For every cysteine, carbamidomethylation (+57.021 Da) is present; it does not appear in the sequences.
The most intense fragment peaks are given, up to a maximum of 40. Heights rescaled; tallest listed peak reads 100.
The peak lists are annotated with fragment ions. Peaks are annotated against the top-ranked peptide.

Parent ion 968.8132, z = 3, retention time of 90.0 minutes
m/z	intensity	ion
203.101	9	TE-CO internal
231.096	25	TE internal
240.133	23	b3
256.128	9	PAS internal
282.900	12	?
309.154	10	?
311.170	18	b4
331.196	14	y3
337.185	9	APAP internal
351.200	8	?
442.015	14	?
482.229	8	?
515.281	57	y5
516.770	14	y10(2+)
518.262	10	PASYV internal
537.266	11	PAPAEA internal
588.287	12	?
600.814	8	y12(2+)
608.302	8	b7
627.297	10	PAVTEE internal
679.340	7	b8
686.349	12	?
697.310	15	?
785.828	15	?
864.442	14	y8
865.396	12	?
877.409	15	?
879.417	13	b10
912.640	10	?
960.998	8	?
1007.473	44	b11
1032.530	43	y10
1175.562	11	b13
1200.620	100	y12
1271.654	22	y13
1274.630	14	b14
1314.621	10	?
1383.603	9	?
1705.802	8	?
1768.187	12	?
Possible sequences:
#1 AAPAPAEAAEQPAVTEEAPAPASYVPSPSK: 0.90
PTMs: none; Calculated mass: 2903.4189 Da; Bond coverage: 14 of 29; Source protein: Reticulon (rtn4a, A0A671YGD4); Taxon: Sparus aurata

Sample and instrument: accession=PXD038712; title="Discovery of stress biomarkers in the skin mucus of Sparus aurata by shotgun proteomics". Source organism: Sparus aurata. Sample conditions: material: skin mucus; treatment: hypoxia. The digest was prepared with trypsin. Note that the instrument was Q Exactive.